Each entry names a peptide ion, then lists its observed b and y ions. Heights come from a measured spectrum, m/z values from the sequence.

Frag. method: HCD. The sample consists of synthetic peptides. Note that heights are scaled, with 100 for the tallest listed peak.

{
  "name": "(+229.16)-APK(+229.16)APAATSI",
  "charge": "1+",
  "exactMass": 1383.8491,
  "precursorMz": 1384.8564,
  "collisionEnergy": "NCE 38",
  "masses": [219.134, 301.207, 320.182, 398.260, 559.309, 630.346, 755.518, 826.555, 923.608, 987.604, 994.645, 1065.682, 1084.656, 1166.730, 1253.762],
  "heights": [3, 53, 1, 8, 7, 4, 100, 63, 4, 5, 15, 9, 57, 5, 2],
  "label": ["y(2)+", "b(1)+", "y(3)+", "b(2)+", "y(6)+", "y(7)+", "b(3)+", "b(4)+", "b(5)+", "y(8)+", "b(6)+", "b(7)+", "y(9)+", "b(8)+", "b(9)+"]
}

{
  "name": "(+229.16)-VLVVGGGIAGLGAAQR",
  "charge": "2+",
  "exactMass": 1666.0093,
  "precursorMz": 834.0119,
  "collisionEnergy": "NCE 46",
  "masses": [175.119, 303.178, 329.239, 374.215, 442.323, 445.252, 502.273, 541.391, 615.357, 640.460, 672.379, 697.481, 743.416, 754.502, 811.524, 856.500, 913.521, 924.608, 970.543, 995.645, 1027.564, 1052.667, 1126.633, 1225.701, 1338.785],
  "heights": [49, 5, 100, 4, 80, 3, 6, 36, 3, 10, 6, 4, 5, 5, 25, 2, 2, 5, 3, 3, 13, 4, 11, 7, 6],
  "label": ["y(1)+", "y(2)+", "b(1)+", "y(3)+", "b(2)+", "y(4)+", "y(5)+", "b(3)+", "y(6)+", "b(4)+", "y(7)+", "b(5)+", "y(8)+", "b(6)+", "b(7)+", "y(9)+", "y(10)+", "b(8)+", "y(11)+", "b(9)+", "y(12)+", "b(10)+", "y(13)+", "y(14)+", "y(15)+"]
}

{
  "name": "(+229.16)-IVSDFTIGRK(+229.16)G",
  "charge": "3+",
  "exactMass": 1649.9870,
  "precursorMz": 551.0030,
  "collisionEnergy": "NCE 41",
  "masses": [295.203, 323.714, 343.254, 380.256, 430.779, 433.297, 442.323, 504.314, 529.355, 561.827, 589.398, 605.343, 609.856, 644.382, 646.420, 654.877, 759.504, 791.450, 860.552, 892.498, 1005.582, 1007.620, 1062.603, 1122.647, 1209.679, 1308.747],
  "heights": [1, 4, 43, 5, 5, 27, 21, 80, 11, 4, 1, 8, 4, 100, 7, 25, 4, 22, 5, 14, 1, 7, 2, 3, 11, 6],
  "label": ["y(3)++", "y(4)++", "b(1)+", "y(5)++", "y(6)++", "y(2)+", "b(2)+", "y(7)++", "b(3)+", "y(8)++", "y(3)+", "y(9)++", "b(9)++", "b(4)+", "y(4)+", "y(10)++", "y(5)+", "b(5)+", "y(6)+", "b(6)+", "b(7)+", "y(7)+", "b(8)+", "y(8)+", "y(9)+", "y(10)+"]
}

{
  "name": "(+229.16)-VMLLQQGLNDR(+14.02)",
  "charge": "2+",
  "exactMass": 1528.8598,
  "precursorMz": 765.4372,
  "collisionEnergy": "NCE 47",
  "masses": [189.135, 304.162, 329.239, 418.204, 460.279, 531.289, 573.363, 588.310, 686.447, 716.369, 814.506, 844.427, 942.564, 957.511, 999.586, 1070.595, 1201.636],
  "heights": [96, 12, 100, 3, 98, 1, 71, 8, 26, 3, 9, 2, 1, 4, 1, 1, 3],
  "label": ["y(1)+", "y(2)+", "b(1)+", "y(3)+", "b(2)+", "y(4)+", "b(3)+", "y(5)+", "b(4)+", "y(6)+", "b(5)+", "y(7)+", "b(6)+", "y(8)+", "b(7)+", "y(9)+", "y(10)+"]
}